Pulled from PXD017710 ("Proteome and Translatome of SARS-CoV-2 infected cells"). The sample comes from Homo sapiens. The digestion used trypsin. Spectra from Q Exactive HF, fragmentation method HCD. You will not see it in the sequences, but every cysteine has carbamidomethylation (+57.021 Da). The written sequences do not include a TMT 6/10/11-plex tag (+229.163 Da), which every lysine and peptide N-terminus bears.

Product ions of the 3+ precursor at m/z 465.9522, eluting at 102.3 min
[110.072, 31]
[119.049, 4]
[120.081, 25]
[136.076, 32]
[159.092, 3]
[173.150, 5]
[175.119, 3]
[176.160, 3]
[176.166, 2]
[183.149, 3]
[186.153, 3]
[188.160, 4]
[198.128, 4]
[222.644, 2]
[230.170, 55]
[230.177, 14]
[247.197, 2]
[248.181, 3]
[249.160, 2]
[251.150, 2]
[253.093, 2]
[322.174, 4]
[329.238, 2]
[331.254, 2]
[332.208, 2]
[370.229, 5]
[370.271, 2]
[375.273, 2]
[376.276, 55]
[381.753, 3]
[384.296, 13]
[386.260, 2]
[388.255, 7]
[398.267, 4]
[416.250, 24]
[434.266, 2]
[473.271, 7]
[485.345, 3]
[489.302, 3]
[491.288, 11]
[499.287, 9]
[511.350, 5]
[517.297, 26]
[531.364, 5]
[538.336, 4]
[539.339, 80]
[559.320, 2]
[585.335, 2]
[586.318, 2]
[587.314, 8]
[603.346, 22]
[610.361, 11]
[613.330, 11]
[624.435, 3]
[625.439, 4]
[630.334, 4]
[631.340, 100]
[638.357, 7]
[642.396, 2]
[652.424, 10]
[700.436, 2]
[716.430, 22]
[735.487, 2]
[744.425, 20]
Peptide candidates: {"WTNLLYK": "99%"}
Calculated monoisotopic mass: 1394.8328 Da
Share of listed intensity explained: 67%
Interpreted peaks: 136.076 is immonium Y, 159.092 is immonium W, 230.170 is cleaved tag, 376.276 is y1, 388.255 is a1, 416.250 is b1, 489.302 is a2, 499.287 is b2-H2O, 517.297 is b2, 539.339 is y2, 603.346 is a3, 613.330 is b3-H2O, 631.340 is b3, 652.424 is y3, 716.430 is a4, 744.425 is b4